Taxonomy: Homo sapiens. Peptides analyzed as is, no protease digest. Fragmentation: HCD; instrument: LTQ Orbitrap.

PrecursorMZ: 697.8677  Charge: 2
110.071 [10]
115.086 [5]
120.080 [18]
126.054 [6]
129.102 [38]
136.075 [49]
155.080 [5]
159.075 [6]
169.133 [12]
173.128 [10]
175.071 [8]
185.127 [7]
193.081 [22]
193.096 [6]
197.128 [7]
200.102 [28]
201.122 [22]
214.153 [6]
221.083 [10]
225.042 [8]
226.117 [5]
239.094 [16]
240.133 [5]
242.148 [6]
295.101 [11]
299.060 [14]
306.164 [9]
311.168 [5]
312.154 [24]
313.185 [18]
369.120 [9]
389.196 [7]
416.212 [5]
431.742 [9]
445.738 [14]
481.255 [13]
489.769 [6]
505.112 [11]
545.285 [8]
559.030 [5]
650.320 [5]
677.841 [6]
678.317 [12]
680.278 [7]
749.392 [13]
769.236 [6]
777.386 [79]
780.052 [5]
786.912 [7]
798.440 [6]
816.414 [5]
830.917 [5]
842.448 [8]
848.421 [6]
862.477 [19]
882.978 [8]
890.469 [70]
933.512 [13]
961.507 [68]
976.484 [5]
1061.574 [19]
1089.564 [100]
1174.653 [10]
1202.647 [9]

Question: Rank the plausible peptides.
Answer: YGTREAVIAQISS, high

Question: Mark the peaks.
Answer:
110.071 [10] unassigned
115.086 [5] unassigned
120.080 [18] unassigned
126.054 [6] unassigned
129.102 [38] unassigned
136.075 [49] imm Y
155.080 [5] unassigned
159.075 [6] int. GT
169.133 [12] unassigned
173.128 [10] int. IS-CO
175.071 [8] y2-H2O
185.127 [7] int. IA
193.081 [22] y2
193.096 [6] a2
197.128 [7] unassigned
200.102 [28] int. AQ
201.122 [22] int. IS
214.153 [6] int. QI-CO
221.083 [10] unassigned
225.042 [8] unassigned
226.117 [5] unassigned
239.094 [16] unassigned
240.133 [5] unassigned
242.148 [6] int. QI
295.101 [11] unassigned
299.060 [14] unassigned
306.164 [9] y3
311.168 [5] unassigned
312.154 [24] unassigned
313.185 [18] int. IAQ
369.120 [9] unassigned
389.196 [7] b7^2
416.212 [5] y4-H2O
431.742 [9] unassigned
445.738 [14] b8^2
481.255 [13] b9^2
489.769 [6] unassigned
505.112 [11] unassigned
545.285 [8] b10^2
559.030 [5] unassigned
650.320 [5] a6
677.841 [6] unassigned
678.317 [12] b6
680.278 [7] unassigned
749.392 [13] a7
769.236 [6] unassigned
777.386 [79] b7
780.052 [5] unassigned
786.912 [7] unassigned
798.440 [6] unassigned
816.414 [5] unassigned
830.917 [5] unassigned
842.448 [8] unassigned
848.421 [6] unassigned
862.477 [19] a8
882.978 [8] unassigned
890.469 [70] b8
933.512 [13] a9
961.507 [68] b9
976.484 [5] unassigned
1061.574 [19] a10
1089.564 [100] b10
1174.653 [10] a11
1202.647 [9] b11

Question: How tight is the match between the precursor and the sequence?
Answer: The mass error is +0.5 ppm, as the calculated m/z is 697.8673.

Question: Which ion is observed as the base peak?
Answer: The signal at m/z 1089.564 is annotated b10: the first 10 residues (YGTREAVIAQ), charge 1+.